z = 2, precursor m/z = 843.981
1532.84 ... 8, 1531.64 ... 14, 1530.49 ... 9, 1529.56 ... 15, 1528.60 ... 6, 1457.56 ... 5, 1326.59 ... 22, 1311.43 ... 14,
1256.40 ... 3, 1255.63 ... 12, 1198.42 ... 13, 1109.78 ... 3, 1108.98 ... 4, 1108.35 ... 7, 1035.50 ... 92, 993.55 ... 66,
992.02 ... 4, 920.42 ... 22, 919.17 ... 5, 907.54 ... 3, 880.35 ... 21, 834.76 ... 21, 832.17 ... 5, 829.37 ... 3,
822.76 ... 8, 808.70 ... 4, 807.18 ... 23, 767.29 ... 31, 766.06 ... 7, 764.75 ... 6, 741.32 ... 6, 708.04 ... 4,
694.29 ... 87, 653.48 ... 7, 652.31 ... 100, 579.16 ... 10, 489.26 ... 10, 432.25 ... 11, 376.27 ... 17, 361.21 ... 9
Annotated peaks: b1 = 361.21, y1 = 376.27, b2 = 432.25, y2 = 489.26, b3 = 579.16, y3 = 652.31, y3 M+1 = 653.48, b4 = 694.29, y4 = 767.29, b5 = 807.18, p-H2O++ = 834.76, y5 = 880.35, b6 = 920.42, y6 = 993.55, b7 = 1035.50, y7 = 1108.35, b8 = 1198.42, y8 = 1255.63, b9 = 1311.43, y9 = 1326.59
Peptide candidates:
#1 [TMT6plex]-MAFDLIDYLK[TMT6plex] - 99%
Mods: a TMT 6/10/11-plex tag on the N-terminus and a TMT 6/10/11-plex tag on K10
Theoretical neutral mass: 1685.9468 Da
Backbone bonds with an ion: 9 of 9
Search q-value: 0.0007
Protein's organism: Mus musculus
Residues the ladder does not order: none

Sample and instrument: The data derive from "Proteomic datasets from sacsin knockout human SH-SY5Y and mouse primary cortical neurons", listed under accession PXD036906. Derived from Mus musculus. Proteolysis was carried out with trypsin. The peptide ions were fragmented by CID. The fragment scans are low resolution (about ±0.5 m/z).